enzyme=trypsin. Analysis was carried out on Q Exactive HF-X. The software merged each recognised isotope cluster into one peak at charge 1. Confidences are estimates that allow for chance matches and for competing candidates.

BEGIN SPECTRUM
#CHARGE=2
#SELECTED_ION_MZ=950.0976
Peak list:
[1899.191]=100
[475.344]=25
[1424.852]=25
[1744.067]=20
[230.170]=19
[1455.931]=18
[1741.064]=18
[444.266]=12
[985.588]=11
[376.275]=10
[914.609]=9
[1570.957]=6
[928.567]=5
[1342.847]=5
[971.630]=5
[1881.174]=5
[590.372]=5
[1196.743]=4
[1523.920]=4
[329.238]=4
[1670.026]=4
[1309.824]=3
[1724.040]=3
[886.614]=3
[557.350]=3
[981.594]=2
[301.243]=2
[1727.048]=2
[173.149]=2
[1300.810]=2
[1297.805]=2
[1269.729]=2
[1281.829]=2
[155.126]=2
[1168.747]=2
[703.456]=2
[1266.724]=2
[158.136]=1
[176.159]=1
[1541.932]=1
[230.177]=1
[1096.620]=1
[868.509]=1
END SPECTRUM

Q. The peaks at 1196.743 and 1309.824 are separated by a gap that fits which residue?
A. The step is 113.081; leucine or isoleucine (L/I) has residue mass 113.084 and matches it.

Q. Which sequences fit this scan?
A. [TMT6plex]-VDLK[TMT6plex]GPQIDVK[TMT6plex] (prob. 99%)

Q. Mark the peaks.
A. [(230.170, "intact tag"), (301.243, "a1"), (329.238, "b1"), (376.275, "y1"), (444.266, "b2"), (475.344, "y2"), (557.350, "b3"), (590.372, "y3"), (703.456, "y4"), (886.614, "a4"), (914.609, "b4"), (928.567, "y6"), (971.630, "b5"), (985.588, "y7"), (1168.747, "a7"), (1196.743, "b7"), (1281.829, "a8"), (1309.824, "b8"), (1342.847, "y8"), (1424.852, "b9"), (1455.931, "y9"), (1523.920, "b10"), (1570.957, "y10"), (1899.191, "precursor")]

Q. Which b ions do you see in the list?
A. b1, b2, b3, b4, b5, b7, b8, b9 and b10.